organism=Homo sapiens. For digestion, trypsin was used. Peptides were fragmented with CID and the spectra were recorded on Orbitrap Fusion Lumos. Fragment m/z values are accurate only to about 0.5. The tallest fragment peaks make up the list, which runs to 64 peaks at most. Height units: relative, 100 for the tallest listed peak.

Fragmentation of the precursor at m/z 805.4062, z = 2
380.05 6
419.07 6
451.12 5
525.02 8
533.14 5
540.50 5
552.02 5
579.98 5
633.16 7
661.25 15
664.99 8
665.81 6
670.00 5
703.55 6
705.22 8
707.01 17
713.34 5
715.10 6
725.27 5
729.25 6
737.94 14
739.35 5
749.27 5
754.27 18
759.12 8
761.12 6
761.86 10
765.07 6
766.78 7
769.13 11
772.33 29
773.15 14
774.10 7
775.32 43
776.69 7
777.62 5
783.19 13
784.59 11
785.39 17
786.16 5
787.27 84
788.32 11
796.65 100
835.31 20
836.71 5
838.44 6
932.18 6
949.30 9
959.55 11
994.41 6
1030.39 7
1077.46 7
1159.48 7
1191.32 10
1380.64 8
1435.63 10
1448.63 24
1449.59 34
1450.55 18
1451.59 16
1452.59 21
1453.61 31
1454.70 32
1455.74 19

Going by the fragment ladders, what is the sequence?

The neutral mass is 1608.798 Da for the 2+ precursor at m/z 805.4062.

y series, C-terminal end first, starting from the mass of water plus a proton (19.018):
y(n) 451.12: +432.10 = a mass that would fit K(+304.21)
y(n) 552.02: +100.90 = T
y(n) 835.31: +283.29 = a gap, perhaps P + W
y(n) 949.30: +113.99 = N
y(n) 1077.46: +128.16 = Q
y(n) 1191.32: +113.86 = N
Step from the final y ion to the whole peptide (MH+): 418.49 = N with the terminal +304.21

Take a proton (1.007) as the start and read the b series from the N-terminus:
b1 419.07: +418.06 = N with the terminal +304.21
b2 533.14: +114.07 = N
b3 661.25: +128.11 = Q
b4 775.32: +114.07 = N
b(n) 1159.48: +384.16 = an unassigned stretch
b(n) 1435.63: +276.15 = a gap, perhaps E + F, or E + M(+15.99), or L/I + Y
From the last b ion to the whole peptide (MH+, less water): 156.16 = R

Sequence with mass gaps: (tmtpro)-NNQN{283.29}T{276.15}R.

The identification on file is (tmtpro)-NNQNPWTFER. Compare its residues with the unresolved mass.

- PW: calculated 283.132, observed 283.29
- FE: calculated 276.111, observed 276.15
Total: 1608.797 Da calculated, 1608.798 Da from the precursor.

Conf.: confident, 99%
Peak labels: 796.65 prec-18^2+, 775.32 b4, 835.31 y6, 661.25 b3, 1435.63 b9, 1191.32 y9, 949.30 y7, 1077.46 y8, 633.16 a3, 1030.39 a6, 1159.48 b7, 419.07 b1, 552.02 y4, 451.12 y3, 533.14 b2